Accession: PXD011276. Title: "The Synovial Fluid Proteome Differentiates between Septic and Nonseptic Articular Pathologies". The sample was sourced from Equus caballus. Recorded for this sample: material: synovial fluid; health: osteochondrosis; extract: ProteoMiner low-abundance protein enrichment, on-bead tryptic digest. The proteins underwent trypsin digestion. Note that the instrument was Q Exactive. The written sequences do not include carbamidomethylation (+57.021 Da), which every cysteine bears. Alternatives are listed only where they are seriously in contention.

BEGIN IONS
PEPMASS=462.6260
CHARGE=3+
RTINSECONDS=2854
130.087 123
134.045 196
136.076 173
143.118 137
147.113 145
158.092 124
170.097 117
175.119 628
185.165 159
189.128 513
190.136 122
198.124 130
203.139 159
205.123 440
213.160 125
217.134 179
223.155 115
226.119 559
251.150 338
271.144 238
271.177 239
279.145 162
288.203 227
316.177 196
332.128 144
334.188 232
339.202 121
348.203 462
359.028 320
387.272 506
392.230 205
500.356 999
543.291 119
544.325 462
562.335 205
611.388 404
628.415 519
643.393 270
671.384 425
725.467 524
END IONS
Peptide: PIHLTVPQLVLR (very high, 99%)
Modifications: none; Formula: C65H112N18O15; Explained intensity: 62%; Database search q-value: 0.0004; Protein: Angiotensinogen (AGT, F6W4R2); Measured neutral mass: 1384.856 Da; Order not fixed by the main ion series: P1-H3, L4-T5
Peak identities:
  500.356 y(4)
  175.119 y(1)
  226.119 internal PQ
  725.467 y(6)
  628.415 y(5)
  387.272 y(3)
  348.203 b(3)
  544.325 b(5)-H2O
  611.388 y(5)-NH3
  251.150 internal IH
  643.393 b(6)-H2O
  271.177 y(2)-NH3
  288.203 y(2)
  562.335 b(5)
  185.165 internal LV-CO
  198.124 internal PQ-CO
  213.160 internal LV
  158.092 y(1)-NH3
  339.202 internal PQL
  223.155 internal IH-CO